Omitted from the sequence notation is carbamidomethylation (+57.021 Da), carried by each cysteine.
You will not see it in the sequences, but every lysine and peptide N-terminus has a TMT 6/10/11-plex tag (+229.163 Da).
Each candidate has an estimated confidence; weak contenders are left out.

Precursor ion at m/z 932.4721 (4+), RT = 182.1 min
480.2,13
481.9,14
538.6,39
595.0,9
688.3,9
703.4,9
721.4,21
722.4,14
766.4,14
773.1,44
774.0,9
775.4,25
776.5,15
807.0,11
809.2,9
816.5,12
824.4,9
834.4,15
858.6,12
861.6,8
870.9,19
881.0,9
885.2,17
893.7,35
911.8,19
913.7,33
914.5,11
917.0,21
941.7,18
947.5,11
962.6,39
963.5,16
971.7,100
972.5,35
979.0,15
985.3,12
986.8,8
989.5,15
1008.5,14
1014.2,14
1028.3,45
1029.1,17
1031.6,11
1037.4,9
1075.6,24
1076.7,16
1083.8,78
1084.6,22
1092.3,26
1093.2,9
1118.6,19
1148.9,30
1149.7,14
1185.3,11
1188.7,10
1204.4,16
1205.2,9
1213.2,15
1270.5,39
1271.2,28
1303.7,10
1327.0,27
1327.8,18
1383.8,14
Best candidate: YSPGSLQILDQLQLPEHCHYETLSSVQQAR (confidence 0.99)
Chemical formula: C160[13C]4H257N44[15N]O52S | Mass error: -2.2 ppm | Bonds covered: 16 of 29 | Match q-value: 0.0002 | Protein match: Methylthioribose-1-phosphate isomerase (Mri1, Q5HZE4) | Species: Rattus norvegicus | Neutral mass: 3725.859 Da | Residues whose order the peaks leave open: Y1-S2, P3-S5, P15-E16, H17-Y20, T22-L23, S25-R30
Peak labels: 480.2 b2, 688.3 y6, 703.4 b5-H2O, 721.4 b5, 773.1 b12²⁺, 775.4 y7, 776.5 y7 M+1, 834.4 b6, 858.6 y14²⁺, 893.7 b14²⁺, 913.7 b21³⁺, 962.6 b7, 963.5 b7 M+1, 971.7 y16²⁺, 989.5 y9, 1028.3 y17²⁺, 1075.6 b8, 1076.7 b8 M+1, 1092.3 y18²⁺, 1118.6 y10, 1148.9 y19²⁺, 1188.7 b9, 1270.5 y21²⁺, 1303.7 b10, 1327.0 y22²⁺

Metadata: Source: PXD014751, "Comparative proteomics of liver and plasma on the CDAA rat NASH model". The specimen is from Rattus norvegicus. The protease here was trypsin. Instrument: Orbitrap Fusion Lumos (fragmentation by CID). Fragment masses are of low resolution, good to about 0.5 m/z.